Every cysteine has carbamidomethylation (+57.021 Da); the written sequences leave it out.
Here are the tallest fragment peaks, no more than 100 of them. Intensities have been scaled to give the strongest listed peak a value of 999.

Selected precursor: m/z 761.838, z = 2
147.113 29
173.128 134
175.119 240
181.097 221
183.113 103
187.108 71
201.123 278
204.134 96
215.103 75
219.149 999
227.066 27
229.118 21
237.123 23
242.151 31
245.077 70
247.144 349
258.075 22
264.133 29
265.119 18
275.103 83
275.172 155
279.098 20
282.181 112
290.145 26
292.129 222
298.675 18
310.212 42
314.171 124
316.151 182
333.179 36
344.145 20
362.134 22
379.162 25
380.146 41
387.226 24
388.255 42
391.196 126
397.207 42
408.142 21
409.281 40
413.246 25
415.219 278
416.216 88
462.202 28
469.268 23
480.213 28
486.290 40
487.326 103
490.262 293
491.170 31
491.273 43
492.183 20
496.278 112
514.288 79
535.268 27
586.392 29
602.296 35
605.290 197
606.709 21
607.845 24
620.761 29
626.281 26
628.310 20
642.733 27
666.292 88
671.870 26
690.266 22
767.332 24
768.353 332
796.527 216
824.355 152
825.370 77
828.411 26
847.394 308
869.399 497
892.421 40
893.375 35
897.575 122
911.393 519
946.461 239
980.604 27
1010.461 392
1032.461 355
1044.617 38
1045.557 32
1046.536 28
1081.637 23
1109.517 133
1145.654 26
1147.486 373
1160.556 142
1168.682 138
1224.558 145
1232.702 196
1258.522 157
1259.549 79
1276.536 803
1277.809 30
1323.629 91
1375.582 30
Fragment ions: 219.15 a2; 1276.54 y10; 869.40 y7; 1147.49 y9; 1032.46 y8; 247.14 b2; 768.35 y6; 490.26 y4; 175.12 y1; 605.29 y5; 316.15 int(DVT); 1258.52 y10-H2O; 391.20 y3; 215.10 int(DV); 187.11 int(DV-CO); 245.08 int(ED); 380.15 int(DYT); 227.07 int(ED-H2O); 290.15 y2; 237.12 int(YT-CO); 362.13 int(DYT-H2O); 229.12 int(VE); 408.14 int(EDY); 279.10 int(DY); 344.15 int(VED); 265.12 int(YT)
Putative peptide: FVEDYTYDVTDR
Confidence: almost certain
Modifications: none; Elemental formula: C68H95N15O25; Intensity explained: 45%; Bond coverage: 10 of 11; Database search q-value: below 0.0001; From protein: Maltoporin (B9G79_12595, A0A1Z3NA43); Taxon: Bdellovibrio bacteriovorus; Stretches of unproven order: F1-V2
Further peaks fit a co-eluting peptide: VTVDVVSGTWM(+15.99)GEK/2 at m/z 762.37, with 147.11 y1; 201.12 b2; 333.18 y3; 415.22 b4; 480.21 y4; 514.29 b5; 666.29 y5; 824.36 y7; 911.39 y8; 1010.46 y9; 1224.56 y11; 1323.63 y12

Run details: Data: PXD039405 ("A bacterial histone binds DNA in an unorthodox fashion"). The study tests whether the histone-fold protein Bd0055 is an abundant chromatin component in the predatory bacterium Bdellovibrio bacteriovorus. Label-free proteomics was done on whole cell extracts of attack-phase cells and on sucrose-gradient fractions (soluble top fraction versus nucleoid fraction) to measure protein abundance and nucleoid enrichment. This deposit holds whole cell extract runs and top-fraction runs, each in duplicate. Sample details: organism: Bdellovibrio bacteriovorus; material: cells; extract: whole cell extract; method: Q Exactive, HCD, 120 min gradient. Digestion enzyme: trypsin. MS2 fragmentation method: HCD.